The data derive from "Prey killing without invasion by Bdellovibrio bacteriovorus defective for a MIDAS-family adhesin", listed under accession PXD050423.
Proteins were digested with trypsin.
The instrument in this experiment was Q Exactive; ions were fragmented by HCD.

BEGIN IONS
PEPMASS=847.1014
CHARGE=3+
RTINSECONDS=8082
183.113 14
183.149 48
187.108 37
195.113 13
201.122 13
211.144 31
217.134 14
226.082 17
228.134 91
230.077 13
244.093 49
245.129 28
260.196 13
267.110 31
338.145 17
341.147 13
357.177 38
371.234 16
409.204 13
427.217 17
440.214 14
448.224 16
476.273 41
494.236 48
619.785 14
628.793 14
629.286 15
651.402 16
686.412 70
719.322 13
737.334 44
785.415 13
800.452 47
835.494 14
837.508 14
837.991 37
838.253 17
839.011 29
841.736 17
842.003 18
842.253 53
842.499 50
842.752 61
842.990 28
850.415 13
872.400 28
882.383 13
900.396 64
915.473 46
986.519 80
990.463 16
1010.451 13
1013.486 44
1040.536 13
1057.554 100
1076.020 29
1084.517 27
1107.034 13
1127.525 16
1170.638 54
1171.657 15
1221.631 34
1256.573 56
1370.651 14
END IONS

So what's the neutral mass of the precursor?
The value is 2538.282 Da, the product of (m/z − 1.00728) and 3.

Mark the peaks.
183.11 (internal IS-H2O) | 183.15 (internal PI-CO) | 201.12 (internal IS) | 211.14 (internal PI) | 226.08 (internal NE-H2O) | 228.13 (internal LN) | 230.08 (internal DN) | 244.09 (internal NE) | 260.20 (y2) | 267.11 (b2) | 338.15 (b3) | 357.18 (internal LNE) | 371.23 (y3-H2O) | 427.22 (internal PISE) | 440.21 (internal DNPI) | 476.27 (y4) | 494.24 (b5) | 619.79 (b11-H2O++) | 628.79 (b11++) | 686.41 (y6) | 719.32 (b7-H2O) | 737.33 (b7) | 800.45 (y7) | 872.40 (a8) | 882.38 (b8-H2O) | 900.40 (b8) | 915.47 (y8) | 986.52 (y9) | 1013.49 (b9) | 1040.54 (y10-NH3) | 1057.55 (y10) | 1076.02 (b20++) | 1127.53 (b10) | 1170.64 (y11) | 1256.57 (b11)

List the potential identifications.
EHAGVWGYLNELLAADNPISELK - 99%